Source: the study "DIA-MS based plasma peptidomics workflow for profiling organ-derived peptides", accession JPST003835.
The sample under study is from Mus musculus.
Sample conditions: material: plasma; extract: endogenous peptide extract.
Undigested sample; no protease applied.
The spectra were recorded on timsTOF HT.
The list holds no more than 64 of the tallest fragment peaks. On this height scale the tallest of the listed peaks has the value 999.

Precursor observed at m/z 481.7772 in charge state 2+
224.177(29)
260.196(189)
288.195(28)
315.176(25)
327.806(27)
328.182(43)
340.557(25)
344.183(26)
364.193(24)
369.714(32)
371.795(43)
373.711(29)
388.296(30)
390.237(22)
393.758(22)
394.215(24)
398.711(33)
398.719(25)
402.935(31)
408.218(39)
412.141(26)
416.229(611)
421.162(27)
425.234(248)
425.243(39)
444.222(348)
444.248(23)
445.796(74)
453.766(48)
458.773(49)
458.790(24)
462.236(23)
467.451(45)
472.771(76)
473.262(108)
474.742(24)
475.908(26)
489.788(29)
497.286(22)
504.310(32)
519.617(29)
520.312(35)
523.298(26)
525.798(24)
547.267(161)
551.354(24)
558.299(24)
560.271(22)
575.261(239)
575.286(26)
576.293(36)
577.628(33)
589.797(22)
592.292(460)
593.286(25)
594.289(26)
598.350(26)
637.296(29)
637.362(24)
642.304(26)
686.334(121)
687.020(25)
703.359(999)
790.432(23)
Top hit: RGTEMKKL
Confidence in the match: near certain
Mods: none | Calculated monoisotopic mass: 961.5379 Da | Precursor mass error: +2.0 ppm | Matched intensity: 57% | Backbone bonds with an ion: 5 of 7 | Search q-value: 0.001 | Protein match: CLOCK-interacting pacemaker (Cipc, Q8R0W1) | Residues: 55-62 | Organism: Mus musculus | Measured neutral mass: 961.540 Da | Order taken from the database: R1-T3
Annotated peaks: y2 260.196; b3 315.176; y3 388.296; b7++ 416.229; b4 444.222; precursor-H2O++ 472.771; precursor-NH3++ 473.262; a5 547.267; b5 575.261; b6-NH3 686.334; b6 703.359